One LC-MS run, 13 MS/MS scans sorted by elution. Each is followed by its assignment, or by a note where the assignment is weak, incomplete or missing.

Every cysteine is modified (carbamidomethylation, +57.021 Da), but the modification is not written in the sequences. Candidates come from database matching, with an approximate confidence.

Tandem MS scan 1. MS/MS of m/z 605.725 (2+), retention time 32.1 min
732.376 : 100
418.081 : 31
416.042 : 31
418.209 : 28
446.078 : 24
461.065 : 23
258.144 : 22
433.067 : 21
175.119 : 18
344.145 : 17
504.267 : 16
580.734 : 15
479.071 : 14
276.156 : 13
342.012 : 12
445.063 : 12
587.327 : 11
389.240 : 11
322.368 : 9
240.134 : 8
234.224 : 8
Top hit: no peptide assigned
Precursor neutral mass: 1209.435 Da

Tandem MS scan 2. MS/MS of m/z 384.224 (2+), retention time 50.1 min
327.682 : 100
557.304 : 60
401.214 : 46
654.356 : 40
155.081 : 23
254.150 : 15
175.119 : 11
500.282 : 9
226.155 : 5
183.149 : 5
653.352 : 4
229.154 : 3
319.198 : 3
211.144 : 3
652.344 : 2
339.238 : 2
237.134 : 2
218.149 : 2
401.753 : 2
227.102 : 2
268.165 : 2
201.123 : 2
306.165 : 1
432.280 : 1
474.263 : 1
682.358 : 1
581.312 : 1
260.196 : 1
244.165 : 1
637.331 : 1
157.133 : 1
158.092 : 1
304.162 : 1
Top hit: no reliable match
Precursor neutral mass: 766.433 Da

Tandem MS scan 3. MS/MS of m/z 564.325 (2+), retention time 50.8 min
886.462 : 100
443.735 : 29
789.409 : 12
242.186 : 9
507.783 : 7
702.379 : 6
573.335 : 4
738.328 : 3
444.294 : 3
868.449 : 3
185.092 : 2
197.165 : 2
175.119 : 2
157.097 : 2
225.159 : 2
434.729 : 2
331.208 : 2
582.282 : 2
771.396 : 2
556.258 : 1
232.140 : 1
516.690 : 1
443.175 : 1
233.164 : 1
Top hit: IKPEEVERK
Estimated probability: 90%
PTMs: none; Calculated monoisotopic mass: 1126.6346 Da; From protein: Large ribosomal subunit protein uL13 (rplM, O67722); Location: 6-14; Species: Aquifex aeolicus; Precursor neutral mass: 1126.635 Da
Fragment matches: 789.409 is y6+, 886.462 is y7+, 443.735 is y7++, 507.783 is y8++, 242.186 is b2+, 771.396 is y6-H2O+, 868.449 is y7-H2O+, 434.729 is y7-H2O++, 225.159 is b2-NH3+

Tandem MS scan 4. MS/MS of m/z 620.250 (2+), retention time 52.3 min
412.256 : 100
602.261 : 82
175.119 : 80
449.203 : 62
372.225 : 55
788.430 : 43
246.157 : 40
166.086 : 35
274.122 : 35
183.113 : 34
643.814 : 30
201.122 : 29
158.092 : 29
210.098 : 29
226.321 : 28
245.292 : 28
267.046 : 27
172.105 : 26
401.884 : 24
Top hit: no confident match
Precursor neutral mass: 1238.485 Da

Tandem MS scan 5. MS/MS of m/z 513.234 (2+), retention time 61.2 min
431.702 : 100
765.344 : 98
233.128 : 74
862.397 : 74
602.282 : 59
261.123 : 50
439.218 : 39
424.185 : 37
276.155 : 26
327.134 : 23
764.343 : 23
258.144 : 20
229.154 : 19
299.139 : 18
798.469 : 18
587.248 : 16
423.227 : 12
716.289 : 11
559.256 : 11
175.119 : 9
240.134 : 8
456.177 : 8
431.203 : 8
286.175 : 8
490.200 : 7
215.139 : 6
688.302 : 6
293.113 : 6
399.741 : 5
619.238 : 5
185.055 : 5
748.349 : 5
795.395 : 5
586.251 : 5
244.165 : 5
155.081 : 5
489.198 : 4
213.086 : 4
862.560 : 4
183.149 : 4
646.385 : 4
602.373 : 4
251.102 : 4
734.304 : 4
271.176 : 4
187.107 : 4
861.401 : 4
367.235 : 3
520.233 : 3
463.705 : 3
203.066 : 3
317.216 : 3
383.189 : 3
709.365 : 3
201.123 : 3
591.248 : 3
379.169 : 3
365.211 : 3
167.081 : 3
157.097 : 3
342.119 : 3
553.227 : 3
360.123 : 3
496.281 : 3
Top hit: unidentified
Precursor neutral mass: 1024.453 Da

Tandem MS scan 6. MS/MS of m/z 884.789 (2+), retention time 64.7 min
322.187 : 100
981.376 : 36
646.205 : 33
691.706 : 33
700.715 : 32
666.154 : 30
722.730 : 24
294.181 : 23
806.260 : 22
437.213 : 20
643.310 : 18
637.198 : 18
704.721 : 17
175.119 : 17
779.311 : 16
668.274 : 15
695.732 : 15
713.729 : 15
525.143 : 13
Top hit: no reliable match
Precursor neutral mass: 1767.563 Da

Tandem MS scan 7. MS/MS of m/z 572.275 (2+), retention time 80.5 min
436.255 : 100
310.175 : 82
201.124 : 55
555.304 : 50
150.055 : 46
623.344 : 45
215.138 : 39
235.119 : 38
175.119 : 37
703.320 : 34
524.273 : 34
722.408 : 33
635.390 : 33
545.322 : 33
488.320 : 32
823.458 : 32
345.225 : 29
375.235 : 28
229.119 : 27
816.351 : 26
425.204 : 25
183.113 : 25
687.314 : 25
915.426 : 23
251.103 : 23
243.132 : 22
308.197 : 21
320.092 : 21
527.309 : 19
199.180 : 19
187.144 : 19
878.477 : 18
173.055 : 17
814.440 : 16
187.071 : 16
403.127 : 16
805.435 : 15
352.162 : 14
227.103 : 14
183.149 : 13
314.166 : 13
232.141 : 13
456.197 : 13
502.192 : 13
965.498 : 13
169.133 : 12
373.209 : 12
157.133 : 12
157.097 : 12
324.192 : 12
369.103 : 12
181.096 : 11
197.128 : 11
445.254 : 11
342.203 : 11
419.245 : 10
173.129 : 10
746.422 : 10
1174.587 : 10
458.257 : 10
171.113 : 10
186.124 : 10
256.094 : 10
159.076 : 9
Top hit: no peptide assigned
Precursor neutral mass: 1142.535 Da

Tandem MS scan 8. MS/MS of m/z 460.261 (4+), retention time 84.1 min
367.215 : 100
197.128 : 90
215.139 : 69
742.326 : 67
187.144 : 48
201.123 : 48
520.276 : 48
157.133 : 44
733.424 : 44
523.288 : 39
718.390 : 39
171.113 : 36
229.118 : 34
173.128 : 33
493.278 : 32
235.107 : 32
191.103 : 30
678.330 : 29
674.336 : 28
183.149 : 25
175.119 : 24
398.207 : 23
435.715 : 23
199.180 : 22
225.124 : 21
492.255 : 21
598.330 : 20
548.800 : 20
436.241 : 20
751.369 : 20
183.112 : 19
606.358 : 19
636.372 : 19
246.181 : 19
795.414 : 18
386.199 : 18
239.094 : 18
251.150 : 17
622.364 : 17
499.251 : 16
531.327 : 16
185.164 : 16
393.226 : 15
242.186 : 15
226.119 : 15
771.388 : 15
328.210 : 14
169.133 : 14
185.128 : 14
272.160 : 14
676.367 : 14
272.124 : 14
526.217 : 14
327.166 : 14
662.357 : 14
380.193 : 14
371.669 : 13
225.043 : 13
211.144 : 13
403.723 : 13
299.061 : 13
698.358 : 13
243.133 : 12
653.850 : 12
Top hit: not identified
Precursor neutral mass: 1837.015 Da

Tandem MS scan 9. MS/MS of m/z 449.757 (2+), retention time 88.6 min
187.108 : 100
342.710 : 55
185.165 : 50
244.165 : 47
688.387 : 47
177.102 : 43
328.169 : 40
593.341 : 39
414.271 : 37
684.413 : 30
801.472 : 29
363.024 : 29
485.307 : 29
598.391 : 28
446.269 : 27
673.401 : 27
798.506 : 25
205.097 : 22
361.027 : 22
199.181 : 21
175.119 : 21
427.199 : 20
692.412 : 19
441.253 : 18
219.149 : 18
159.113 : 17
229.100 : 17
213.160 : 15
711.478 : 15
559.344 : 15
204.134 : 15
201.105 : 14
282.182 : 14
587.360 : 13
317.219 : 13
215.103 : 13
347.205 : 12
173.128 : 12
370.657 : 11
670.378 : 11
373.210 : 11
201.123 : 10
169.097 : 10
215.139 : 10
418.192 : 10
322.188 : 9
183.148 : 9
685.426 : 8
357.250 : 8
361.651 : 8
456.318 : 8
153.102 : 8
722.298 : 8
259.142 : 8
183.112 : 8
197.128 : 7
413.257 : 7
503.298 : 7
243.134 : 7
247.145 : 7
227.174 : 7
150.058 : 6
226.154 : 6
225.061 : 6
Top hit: DVPMVIPK
Estimated probability: 90%
PTMs: none; Calculated monoisotopic mass: 897.4994 Da; From protein: Porphobilinogen deaminase (hemC, O66621); Location: 80-87; Species: Aquifex aeolicus; Precursor neutral mass: 897.499 Da
Fragment matches: 244.165 is y2+, 357.250 is y3+, 456.318 is y4+, 587.360 is y5+, 684.413 is y6+, 342.710 is y6++, 215.103 is b2+, 226.154 is y2-H2O+, 187.108 is a2+, 328.169 is int. VPM, 441.253 is int. PMVI
Apparently also in the isolation window: GFVFVATR (2+, m/z 448.75): 175.119 is y1+, 205.097 is b2+, 347.205 is y3+, 446.269 is y4+, 593.341 is y5+, 692.412 is y6+

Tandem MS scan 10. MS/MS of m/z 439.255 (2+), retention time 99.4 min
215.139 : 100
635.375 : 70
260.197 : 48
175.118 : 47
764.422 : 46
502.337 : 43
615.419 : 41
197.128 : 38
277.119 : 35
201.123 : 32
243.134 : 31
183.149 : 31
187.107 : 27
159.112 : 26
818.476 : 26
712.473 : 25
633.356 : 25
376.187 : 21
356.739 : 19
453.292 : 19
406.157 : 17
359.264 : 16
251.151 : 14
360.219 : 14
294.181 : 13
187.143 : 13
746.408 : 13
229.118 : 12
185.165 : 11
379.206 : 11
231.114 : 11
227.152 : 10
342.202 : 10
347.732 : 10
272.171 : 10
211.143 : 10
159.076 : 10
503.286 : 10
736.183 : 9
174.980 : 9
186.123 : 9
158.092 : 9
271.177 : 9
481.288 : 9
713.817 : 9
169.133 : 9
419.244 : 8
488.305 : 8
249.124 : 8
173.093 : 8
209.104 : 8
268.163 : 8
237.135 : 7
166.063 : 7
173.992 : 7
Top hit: LEFEVLK
Estimated probability: 90%
PTMs: none; Calculated monoisotopic mass: 876.4957 Da; From protein: Shikimate kinase (aroK, O67925); Location: 58-64; Species: Aquifex aeolicus; Precursor neutral mass: 876.495 Da
Fragment matches: 260.197 is y2+, 359.264 is y3+, 488.305 is y4+, 635.375 is y5+, 764.422 is y6+, 243.134 is b2+, 746.408 is y6-H2O+, 215.139 is a2+, 342.202 is int. EVL, 376.187 is int. FEV, 406.157 is int. EFE

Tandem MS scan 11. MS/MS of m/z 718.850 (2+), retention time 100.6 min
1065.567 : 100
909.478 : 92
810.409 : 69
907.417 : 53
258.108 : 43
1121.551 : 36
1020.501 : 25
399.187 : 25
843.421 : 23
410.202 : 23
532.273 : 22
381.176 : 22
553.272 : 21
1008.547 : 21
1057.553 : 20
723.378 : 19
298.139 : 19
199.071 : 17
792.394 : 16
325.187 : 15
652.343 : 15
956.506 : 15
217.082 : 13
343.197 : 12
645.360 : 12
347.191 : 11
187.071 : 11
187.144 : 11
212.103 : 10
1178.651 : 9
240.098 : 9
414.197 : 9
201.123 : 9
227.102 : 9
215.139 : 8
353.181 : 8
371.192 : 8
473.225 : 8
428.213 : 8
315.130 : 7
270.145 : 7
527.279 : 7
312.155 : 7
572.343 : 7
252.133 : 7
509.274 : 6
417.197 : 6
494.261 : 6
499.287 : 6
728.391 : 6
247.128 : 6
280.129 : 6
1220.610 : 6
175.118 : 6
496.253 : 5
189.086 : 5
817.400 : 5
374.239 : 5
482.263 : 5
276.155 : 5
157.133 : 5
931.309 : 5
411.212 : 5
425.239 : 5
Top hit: none found
Precursor neutral mass: 1435.685 Da

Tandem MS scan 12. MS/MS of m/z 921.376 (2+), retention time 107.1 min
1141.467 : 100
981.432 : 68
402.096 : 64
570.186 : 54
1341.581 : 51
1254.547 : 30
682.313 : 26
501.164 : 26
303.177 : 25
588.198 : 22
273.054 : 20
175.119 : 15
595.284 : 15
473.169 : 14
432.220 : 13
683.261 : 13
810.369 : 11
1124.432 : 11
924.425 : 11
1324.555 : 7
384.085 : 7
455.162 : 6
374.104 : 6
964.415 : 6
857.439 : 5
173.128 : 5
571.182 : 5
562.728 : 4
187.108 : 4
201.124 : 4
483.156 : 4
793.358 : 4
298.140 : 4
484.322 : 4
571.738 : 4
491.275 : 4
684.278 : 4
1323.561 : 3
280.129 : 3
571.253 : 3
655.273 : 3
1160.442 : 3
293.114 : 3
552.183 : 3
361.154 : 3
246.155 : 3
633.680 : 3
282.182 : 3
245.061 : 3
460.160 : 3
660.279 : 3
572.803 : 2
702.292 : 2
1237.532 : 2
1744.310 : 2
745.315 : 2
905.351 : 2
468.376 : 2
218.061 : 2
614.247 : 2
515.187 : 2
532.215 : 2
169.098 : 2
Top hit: no confident match
Precursor neutral mass: 1840.737 Da

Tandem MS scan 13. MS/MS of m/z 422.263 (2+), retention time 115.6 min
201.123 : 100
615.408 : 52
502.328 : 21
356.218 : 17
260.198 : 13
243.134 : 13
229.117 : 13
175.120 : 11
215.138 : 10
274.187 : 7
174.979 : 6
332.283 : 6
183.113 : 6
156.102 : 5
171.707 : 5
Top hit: DIIEILK
Estimated probability: 60%
Other contenders: something else (prob. 40%)
Precursor neutral mass: 842.511 Da
Fragment matches: 260.198 is y2+, 502.328 is y4+, 615.408 is y5+, 229.117 is b2+, 201.123 is a2+, 215.138 is int. IE-CO, 243.134 is int. IE, 356.218 is int. IIE

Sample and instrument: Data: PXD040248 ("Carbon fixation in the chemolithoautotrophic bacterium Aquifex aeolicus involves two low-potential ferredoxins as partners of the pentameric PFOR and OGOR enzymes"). The sample was sourced from Aquifex aeolicus. Sample conditions: strain: VF5; material: cells; medium: SME mineral medium with thiosulfate under H2/CO2; time: late exponential phase; extract: total protein extract (5% SDS), S-Trap digestion. For digestion, trypsin was used. Acquisition: HCD on Q Exactive.